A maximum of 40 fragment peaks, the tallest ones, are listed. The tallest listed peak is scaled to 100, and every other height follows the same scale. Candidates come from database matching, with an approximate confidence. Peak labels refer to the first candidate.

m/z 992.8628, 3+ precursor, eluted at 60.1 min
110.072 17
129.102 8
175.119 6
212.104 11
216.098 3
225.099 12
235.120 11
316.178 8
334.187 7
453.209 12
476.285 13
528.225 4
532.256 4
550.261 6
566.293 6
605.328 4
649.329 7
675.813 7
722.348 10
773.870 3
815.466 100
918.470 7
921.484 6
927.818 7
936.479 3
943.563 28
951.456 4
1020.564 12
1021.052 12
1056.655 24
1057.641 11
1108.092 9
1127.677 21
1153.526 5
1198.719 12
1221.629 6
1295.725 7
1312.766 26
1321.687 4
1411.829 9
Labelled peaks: 110.072 = immonium H | 175.119 = y1 | 212.104 = internal PN | 216.098 = internal NT | 225.099 = internal HS | 235.120 = internal PH | 316.178 = b3-H2O | 334.187 = b3 | 453.209 = internal HSLD | 476.285 = y4 | 528.225 = internal PNMAN | 550.261 = internal PHSLD | 605.328 = y5 | 649.329 = b6 | 773.870 = b15-H2O++ | 815.466 = y7 | 918.470 = b9-H2O | 936.479 = b9 | 943.563 = y8 | 951.456 = b19-H2O++ | 1020.564 = y19++ | 1056.655 = y9 | 1127.677 = y10 | 1198.719 = y11 | 1221.629 = y23++ | 1295.725 = y12-NH3 | 1312.766 = y12 | 1321.687 = y25++ | 1411.829 = y13
Sequences that fit:
- VPHSLDLSSPNMANTVNAALKPLETLSR at M+1 (fairly high, 90%)
Explained intensity: 82%
From protein: E3 ubiquitin-protein ligase HUWE1 (HUWE1, Q7Z6Z7)
Residues: 2228-2255

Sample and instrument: organism=Homo sapiens. Enzyme used for proteolysis: trypsin. Fragmentation mode: HCD.